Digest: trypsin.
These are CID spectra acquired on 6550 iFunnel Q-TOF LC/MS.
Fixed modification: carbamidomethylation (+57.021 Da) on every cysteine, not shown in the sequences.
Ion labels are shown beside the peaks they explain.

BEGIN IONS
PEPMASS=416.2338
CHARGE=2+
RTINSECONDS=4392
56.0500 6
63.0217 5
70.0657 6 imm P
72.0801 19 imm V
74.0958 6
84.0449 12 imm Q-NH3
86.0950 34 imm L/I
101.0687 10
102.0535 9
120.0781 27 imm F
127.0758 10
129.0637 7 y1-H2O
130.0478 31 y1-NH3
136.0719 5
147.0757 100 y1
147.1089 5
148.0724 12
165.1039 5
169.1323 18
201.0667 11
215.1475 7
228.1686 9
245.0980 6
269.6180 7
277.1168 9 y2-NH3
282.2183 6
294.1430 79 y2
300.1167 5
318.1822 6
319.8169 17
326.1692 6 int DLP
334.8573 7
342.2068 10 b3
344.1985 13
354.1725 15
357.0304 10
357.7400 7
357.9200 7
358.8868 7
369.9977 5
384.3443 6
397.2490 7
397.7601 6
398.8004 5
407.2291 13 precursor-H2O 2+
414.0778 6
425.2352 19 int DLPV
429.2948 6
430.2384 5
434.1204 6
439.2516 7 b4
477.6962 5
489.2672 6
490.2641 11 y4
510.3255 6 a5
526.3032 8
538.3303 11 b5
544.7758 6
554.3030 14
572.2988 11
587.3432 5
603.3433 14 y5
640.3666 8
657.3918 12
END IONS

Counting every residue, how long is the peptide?
7 amino acid residues.

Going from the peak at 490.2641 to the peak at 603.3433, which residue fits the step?
Peak-to-peak difference 113.0792; matches leucine or isoleucine (L/I), residue mass 113.0841.

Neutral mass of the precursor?
830.453 Da, calculated as (m/z − 1.00728) × 2.

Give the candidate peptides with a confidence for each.
IDLPVFQ
Confidence: very high
Close rivals: nothing close

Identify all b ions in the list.
b3, b4 and b5.